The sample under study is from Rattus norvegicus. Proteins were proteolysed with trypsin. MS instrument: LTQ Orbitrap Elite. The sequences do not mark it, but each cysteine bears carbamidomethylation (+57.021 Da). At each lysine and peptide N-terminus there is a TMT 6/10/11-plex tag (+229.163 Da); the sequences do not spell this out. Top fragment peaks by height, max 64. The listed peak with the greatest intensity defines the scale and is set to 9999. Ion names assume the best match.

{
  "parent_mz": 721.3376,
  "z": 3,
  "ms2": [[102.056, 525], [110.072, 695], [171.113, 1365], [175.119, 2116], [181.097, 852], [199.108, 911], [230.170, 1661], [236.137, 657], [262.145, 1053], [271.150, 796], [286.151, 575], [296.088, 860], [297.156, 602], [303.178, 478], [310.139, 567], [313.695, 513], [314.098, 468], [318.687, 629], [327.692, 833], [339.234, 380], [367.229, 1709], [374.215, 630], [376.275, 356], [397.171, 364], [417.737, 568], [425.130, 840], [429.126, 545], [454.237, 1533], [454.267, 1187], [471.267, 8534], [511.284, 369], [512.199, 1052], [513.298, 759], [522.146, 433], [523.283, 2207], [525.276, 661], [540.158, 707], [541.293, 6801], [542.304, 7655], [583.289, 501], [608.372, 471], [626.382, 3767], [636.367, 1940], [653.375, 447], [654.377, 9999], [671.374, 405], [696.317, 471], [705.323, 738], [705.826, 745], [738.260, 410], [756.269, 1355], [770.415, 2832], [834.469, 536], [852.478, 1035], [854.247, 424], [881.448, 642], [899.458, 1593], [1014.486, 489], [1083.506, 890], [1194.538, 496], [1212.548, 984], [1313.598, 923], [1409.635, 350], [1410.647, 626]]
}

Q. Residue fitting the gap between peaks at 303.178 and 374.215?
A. The residue mass of alanine (A) is 71.037, which matches the gap of 71.037.

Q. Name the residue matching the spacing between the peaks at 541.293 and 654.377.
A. The difference is 113.084, which corresponds to leucine or isoleucine (L/I), residue mass 113.084.

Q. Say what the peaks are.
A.
| m/z | ion |
|---|---|
| 102.056 | imm. E |
| 110.072 | imm. H |
| 171.113 | internal PT-CO |
| 175.119 | y1 |
| 181.097 | internal PT-H2O |
| 199.108 | internal PT |
| 230.170 | tag ion |
| 236.137 | y4++ |
| 262.145 | b3-H2O++ |
| 271.150 | b3++ |
| 286.151 | y2-NH3 |
| 297.156 | internal PAQ |
| 303.178 | y2 |
| 318.687 | b4-H2O++ |
| 327.692 | b4++ |
| 339.234 | a1 |
| 367.229 | b1 |
| 374.215 | y3 |
| 417.737 | b6-H2O++ |
| 454.237 | y4-NH3 |
| 471.267 | y4 |
| 513.298 | a3 |
| 523.283 | b3-H2O |
| 525.276 | y5-NH3 |
| 541.293 | b3 |
| 542.304 | y5 |
| 583.289 | b9-H3PO4++ |
| 626.382 | a4 |
| 636.367 | b4-H2O |
| 654.377 | b4 |
| 705.323 | b11-H3PO4++ |
| 705.826 | y13-H3PO4++ |
| 770.415 | y7 |
| 834.469 | b6-H2O |
| 852.478 | b6 |
| 881.448 | y8-H2O |
| 899.458 | y8 |
| 1014.486 | y9 |
| 1083.506 | y10-H3PO4 |
| 1212.548 | y11-H3PO4 |
| 1313.598 | y12-H3PO4 |
| 1409.635 | b11-H3PO4 |
| 1410.647 | y13-H3PO4 |

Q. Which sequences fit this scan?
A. HSSLPTES[Phospho]DEDIAPAQR [95%]